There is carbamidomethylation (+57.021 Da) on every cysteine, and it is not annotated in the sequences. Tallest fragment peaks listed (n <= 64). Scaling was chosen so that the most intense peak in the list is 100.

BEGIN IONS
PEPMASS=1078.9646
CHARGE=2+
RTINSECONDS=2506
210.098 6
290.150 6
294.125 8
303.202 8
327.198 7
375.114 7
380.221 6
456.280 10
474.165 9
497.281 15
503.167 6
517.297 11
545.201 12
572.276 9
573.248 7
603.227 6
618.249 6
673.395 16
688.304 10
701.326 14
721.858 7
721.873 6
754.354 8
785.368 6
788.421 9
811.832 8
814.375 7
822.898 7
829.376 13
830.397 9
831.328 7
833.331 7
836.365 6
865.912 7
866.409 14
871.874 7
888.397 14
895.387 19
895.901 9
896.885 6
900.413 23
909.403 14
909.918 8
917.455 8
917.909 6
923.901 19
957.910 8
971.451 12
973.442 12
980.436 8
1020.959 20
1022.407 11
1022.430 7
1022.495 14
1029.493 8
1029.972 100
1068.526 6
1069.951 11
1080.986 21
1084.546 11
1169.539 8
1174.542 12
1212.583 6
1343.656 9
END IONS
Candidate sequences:
1. LEGDSDVDS(+79.97)ELEDRVDGVK - 98%
PTMs: phosphorylation on S9 | Molecular formula: C84H138N23O41P | Mass error: -0.5 ppm | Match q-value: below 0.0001 | Source protein: Unconventional myosin-XVIIIa (MYO18A, Q92614) | Measured neutral mass: 2155.915 Da | Residues whose order the peaks leave open: G3-D4, S5-D8, S9-L11, V15-D16, G17-K19
Fragment ions: p-H3PO4++ = 1029.972, y6 = 673.395, y18-H3PO4++ = 973.442, p-H2O++ = 1069.951, y5 = 517.297, y12-H3PO4 = 1343.656, y7 = 788.421, y3 = 303.202, y17++ = 957.910, y8 = 917.455, int. GDSD = 375.114, y15++ = 871.874, y18++ = 1022.430, y15-H3PO4++ = 822.898, y13-H3PO4++ = 721.858, b8 = 831.328

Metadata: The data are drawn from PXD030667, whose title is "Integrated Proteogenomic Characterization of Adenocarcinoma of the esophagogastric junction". The origin of the sample is Homo sapiens. For digestion, trypsin was used. Instrument for these spectra: autoflex.